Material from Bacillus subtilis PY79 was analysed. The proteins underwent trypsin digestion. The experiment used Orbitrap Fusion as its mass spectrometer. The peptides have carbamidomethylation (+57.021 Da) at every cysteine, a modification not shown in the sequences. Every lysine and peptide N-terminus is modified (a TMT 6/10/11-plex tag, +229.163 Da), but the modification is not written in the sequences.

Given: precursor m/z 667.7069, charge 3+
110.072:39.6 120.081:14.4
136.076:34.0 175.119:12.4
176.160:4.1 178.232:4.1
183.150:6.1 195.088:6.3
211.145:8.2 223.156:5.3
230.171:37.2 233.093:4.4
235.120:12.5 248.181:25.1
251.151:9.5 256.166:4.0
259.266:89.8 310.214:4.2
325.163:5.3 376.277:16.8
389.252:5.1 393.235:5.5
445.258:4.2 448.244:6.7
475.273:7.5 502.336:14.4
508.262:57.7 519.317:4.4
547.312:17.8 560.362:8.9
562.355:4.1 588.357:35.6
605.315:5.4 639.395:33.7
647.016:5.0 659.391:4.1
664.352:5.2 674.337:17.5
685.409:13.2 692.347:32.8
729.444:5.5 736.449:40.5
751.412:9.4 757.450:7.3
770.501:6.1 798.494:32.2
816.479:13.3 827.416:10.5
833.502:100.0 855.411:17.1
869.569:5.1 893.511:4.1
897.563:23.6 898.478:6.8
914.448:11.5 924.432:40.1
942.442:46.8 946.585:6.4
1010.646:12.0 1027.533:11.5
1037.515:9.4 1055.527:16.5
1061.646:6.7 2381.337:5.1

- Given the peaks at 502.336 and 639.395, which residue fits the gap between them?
  The spacing of 137.059 matches histidine (H), whose residue mass is 137.059.

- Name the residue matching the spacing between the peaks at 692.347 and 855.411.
  The gap amounts to 163.064; the matching residue is tyrosine (Y) at residue mass 163.063.

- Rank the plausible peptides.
  YDPSYSLIPPHLTLR
Estimated confidence: almost certain, 99%

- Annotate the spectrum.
  175.12 = y1 | 389.25 = y3 | 502.34 = y4 | 639.40 = y5 | 736.45 = y6 | 833.50 = y7 | 946.59 = y8 | 393.24 = b1 | 508.26 = b2 | 605.32 = b3 | 692.35 = b4 | 855.41 = b5 | 942.44 = b6 | 1055.53 = b7 | 816.48 = y7-NH3 | 674.34 = b4-H2O | 924.43 = b6-H2O | 1037.52 = b7-H2O | 664.35 = a4 | 827.42 = a5 | 914.45 = a6 | 1027.53 = a7 | 183.15 = IP-CO internal | 211.15 = IP internal | 223.16 = HL-CO internal | 235.12 = PH internal | 251.15 = HL internal | 445.26 = IPPH internal | 659.39 = PPHLTL internal | 110.07 = immonium H | 136.08 = immonium Y | 230.17 = cleaved tag

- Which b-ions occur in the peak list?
  b1, b2, b3, b4, b5, b6 and b7.

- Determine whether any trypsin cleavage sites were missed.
  No, none.